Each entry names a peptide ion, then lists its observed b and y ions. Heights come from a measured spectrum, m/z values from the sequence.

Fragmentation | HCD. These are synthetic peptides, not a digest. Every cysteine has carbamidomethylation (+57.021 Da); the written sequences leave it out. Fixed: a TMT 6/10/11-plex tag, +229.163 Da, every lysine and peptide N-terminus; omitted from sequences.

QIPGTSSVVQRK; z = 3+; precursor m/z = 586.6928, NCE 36
330.721	2	y3++
358.229	45	b1+
376.276	21	y1+
471.313	43	b2+
473.306	4	y6++
516.822	3	y7++
567.346	3	y8++
595.856	3	y9++
625.387	6	b4+
644.383	100	y10++
660.435	2	y3+
691.901	5	b11++
700.925	43	y11++
726.435	4	b5+
759.504	2	y4+
813.467	3	b6+
900.499	9	b7+
999.567	8	b8+
1032.636	2	y7+
1098.636	2	b9+
1190.705	3	y9+
1287.758	23	y10+
1400.842	2	y11+

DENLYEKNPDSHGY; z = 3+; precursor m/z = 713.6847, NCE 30
182.081	11	y1+
239.103	4	y2+
345.197	60	b1+
376.162	28	y3+
463.194	27	y4+
474.240	8	b2+
573.791	3	y8++
588.283	17	b3+
638.312	3	y9++
675.273	15	y6+
675.869	35	b7++
701.367	27	b4+
719.844	4	y10++
732.890	73	b8++
781.417	6	b9++
789.316	4	y7+
833.407	4	y12++
838.930	100	b10++
864.430	9	b5+
882.446	60	b11++
993.473	13	b6+

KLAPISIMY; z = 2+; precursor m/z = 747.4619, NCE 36
182.081	4	y1+
313.122	8	y2+
434.805	9	b4++
491.347	34	b5++
534.863	100	b6++
587.428	10	b1+
591.405	21	b7++
656.925	6	b8++
700.512	11	b2+
771.549	23	b3+
868.602	1	b4+
981.686	7	b5+
1068.718	20	b6+
1181.802	5	b7+

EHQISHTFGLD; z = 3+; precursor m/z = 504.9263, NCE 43
134.045	69	y1+
247.129	14	y2+
248.639	23	b2++
304.150	2	y3+
312.669	100	b3++
359.213	94	b1+
369.211	20	b4++
412.727	34	b5++
445.224	2	y8++
481.256	29	b6++
496.272	96	b2+
531.780	15	b7++
605.314	2	b8++
624.330	78	b3+
633.825	8	b9++
737.414	47	b4+
824.446	41	b5+

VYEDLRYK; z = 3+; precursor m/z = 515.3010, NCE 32
329.239	2	b1+
376.276	4	y1+
404.766	100	y4++
462.279	2	y5++
492.302	1	b2+
503.282	2	b6++
539.339	5	y2+
608.332	2	y7++
621.345	2	b3+
736.371	34	b4+

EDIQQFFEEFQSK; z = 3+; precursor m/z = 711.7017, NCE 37
232.158	2	y2++
359.213	5	b1+
376.276	69	y1+
463.308	100	y2+
474.240	40	b2+
587.324	56	b3+
591.366	58	y3+
715.382	58	b4+
738.435	41	y4+
843.441	100	b5+
867.477	22	y5+
990.509	68	b6+
996.520	18	y6+
1137.578	12	b7+
1143.588	10	y7+
1395.663	10	b9+

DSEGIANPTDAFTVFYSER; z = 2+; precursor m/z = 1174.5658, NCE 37
175.119	38	y1+
304.162	6	y2+
345.197	54	b1+
391.194	12	y3+
432.229	17	b2+
554.257	14	y4+
561.272	52	b3+
618.293	100	b4+
701.325	22	y5+
731.377	83	b5+
800.394	9	y6+
802.414	62	b6+
901.441	13	y7+
916.457	88	b7+
1013.510	3	b8+
1048.510	8	y8+
1114.558	4	b9+
1119.547	75	y9+
1229.585	17	b10+
1234.574	8	y10+
1300.622	4	b11+
1335.622	3	y11+
1432.674	34	y12+
1447.690	4	b12+
1546.717	8	y13+
1617.754	9	y14+

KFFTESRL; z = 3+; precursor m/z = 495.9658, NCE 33
132.102	7	y1+
288.203	1	y2+
294.218	19	b1++
367.752	14	b2++
375.235	52	y3+
441.286	19	b3++
491.810	21	b4++
504.278	3	y4+
556.331	100	b5++
587.428	1	b1+
599.847	15	b6++
605.325	8	y5+
752.394	5	y6+
899.462	6	y7+

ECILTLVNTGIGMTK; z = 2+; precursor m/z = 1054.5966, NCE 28
359.213	23	b1+
376.276	35	y1+
519.243	17	b2+
632.328	42	b3+
665.385	66	y4+
745.412	63	b4+
778.469	21	y5+
835.491	46	y6+
846.459	43	b5+
936.539	30	y7+
959.543	36	b6+
1050.582	100	y8+
1058.612	76	b7+
1149.650	50	y9+
1172.655	18	b8+
1262.734	22	y10+
1363.782	39	y11+
1476.866	27	y12+

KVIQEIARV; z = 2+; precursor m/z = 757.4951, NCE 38
274.187	8	y2+
345.224	8	y3+
458.309	35	y4+
464.323	22	b4++
528.845	100	b5++
585.387	50	b6++
587.428	30	b1+
620.905	41	b7++
686.497	16	b2+
698.956	36	b8++
715.410	7	y6+
799.581	14	b3+
828.494	17	y7+
927.562	21	y8+
1056.682	28	b5+
1169.766	9	b6+
1240.803	12	b7+

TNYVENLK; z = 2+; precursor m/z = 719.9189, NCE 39
331.218	55	b1+
376.276	100	y1+
445.261	72	b2+
489.360	39	y2+
603.403	62	y3+
608.324	84	b3+
707.393	54	b4+
732.445	58	y4+
831.514	32	y5+
836.435	48	b5+
950.478	41	b6+
994.577	15	y6+
1063.562	16	b7+
1108.620	15	y7+